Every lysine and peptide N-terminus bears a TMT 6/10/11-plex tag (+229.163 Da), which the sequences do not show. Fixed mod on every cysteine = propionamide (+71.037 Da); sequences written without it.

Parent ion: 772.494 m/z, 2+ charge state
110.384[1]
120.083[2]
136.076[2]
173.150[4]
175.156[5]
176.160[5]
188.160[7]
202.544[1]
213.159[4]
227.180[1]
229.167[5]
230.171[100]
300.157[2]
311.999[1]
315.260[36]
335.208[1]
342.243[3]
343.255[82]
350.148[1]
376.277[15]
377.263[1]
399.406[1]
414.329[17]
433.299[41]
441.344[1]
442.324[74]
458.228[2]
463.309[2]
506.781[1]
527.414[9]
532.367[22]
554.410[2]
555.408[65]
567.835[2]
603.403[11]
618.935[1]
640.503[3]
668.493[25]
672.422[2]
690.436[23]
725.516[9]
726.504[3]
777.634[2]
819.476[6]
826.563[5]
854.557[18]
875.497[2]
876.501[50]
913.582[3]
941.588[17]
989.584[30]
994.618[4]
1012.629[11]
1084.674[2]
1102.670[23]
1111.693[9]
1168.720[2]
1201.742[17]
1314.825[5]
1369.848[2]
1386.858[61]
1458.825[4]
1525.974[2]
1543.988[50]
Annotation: {"y(1)": 376.277, "y(2)": 433.299, "y(3)": 532.367, "y(4)": 603.403, "y(5)": 690.436, "y(6)": 819.476, "y(7)": 876.501, "y(8)": 989.584, "y(9)": 1102.670, "y(10)": 1201.742, "b(1)": 343.255, "b(2)": 442.324, "b(3)": 555.408, "b(4)": 668.493, "b(5)": 725.516, "b(6)": 854.557, "b(7)": 941.588, "b(8)": 1012.629, "b(9)": 1111.693, "b(10)": 1168.720, "y(5)-18": 672.422, "b(8)-18": 994.618, "a(1)": 315.260, "a(2)": 414.329, "a(3)": 527.414, "a(6)": 826.563, "prec": 1543.988, "int(VL)": 213.159, "int(LGE)": 300.157, "intact tag": 230.171}
Possible sequences:
1. LVLLGESAVGK 99%
Chemical formula: C65[13C]8H128N14[15N]2O19
Calculated monoisotopic mass: 1542.9751 Da
Cleavages seen: 10 of 10
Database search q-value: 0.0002
Order not shown by the fragments: none

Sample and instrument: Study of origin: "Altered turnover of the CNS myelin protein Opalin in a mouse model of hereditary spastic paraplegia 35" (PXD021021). The analysed material came from Mus musculus. Sample conditions: material: brain myelin; mixed conditions: wild type and FA2H knockout at 6, 13 and 17 months. Protein cleavage by trypsin. Instrument for these spectra: LTQ Orbitrap Velos. Processing: isotope clusters collapsed and converted to charge 1; other peaks left as measured.